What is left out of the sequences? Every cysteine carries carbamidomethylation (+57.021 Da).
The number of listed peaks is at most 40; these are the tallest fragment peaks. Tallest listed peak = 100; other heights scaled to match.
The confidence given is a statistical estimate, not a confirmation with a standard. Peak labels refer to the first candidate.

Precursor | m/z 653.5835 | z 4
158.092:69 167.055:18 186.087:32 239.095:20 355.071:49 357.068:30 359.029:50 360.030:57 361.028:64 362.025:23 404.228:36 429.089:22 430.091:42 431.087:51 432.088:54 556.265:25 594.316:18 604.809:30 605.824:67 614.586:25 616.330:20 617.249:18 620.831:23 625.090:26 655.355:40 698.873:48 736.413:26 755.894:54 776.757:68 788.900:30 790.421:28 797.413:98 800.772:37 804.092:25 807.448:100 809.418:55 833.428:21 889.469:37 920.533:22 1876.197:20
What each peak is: none
Peptide call: not identified

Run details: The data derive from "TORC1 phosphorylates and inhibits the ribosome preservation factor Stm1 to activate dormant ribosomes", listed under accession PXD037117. The study's record names Saccharomyces cerevisiae and Homo sapiens. The sample: extract: phosphopeptides (Fe(III)-IMAC enrichment). Measured on Orbitrap Fusion Lumos.